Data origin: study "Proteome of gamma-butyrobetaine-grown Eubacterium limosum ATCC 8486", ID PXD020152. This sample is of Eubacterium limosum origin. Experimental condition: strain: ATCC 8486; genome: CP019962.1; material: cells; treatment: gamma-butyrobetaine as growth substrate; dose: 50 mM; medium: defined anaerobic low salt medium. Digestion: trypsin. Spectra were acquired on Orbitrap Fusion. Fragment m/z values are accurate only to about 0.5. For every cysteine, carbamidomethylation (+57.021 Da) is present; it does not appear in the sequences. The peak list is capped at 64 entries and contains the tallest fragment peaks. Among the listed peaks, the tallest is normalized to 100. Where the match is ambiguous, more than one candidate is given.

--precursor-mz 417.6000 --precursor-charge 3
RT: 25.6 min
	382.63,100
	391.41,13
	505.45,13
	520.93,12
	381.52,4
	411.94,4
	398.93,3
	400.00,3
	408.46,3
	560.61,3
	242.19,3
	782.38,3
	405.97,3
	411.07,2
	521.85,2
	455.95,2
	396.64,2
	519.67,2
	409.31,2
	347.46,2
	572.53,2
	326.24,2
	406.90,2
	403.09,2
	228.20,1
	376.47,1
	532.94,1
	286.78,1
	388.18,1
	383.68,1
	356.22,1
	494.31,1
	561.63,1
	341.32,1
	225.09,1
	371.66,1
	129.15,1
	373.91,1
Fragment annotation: y7++ = 391.41 | y9++ = 505.45 | parent-H2O+++ = 411.94 | y10-H2O++ = 560.61 | b2 = 242.19 | y7 = 782.38 | y8++ = 455.95
Sequences that fit:
1. LQVKPLPQLSK, probability 98%
Molecular formula: C58H103N15O15
Theoretical neutral mass: 1249.7758 Da
Precursor mass error: +1.9 ppm
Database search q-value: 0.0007
Source protein: DUF2232 domain-containing protein (B2M23_03065, A0AAC9QS03)
Residues: 202-212
Taxon: Eubacterium limosum
Order taken from the database: L1-Q2, P5-K11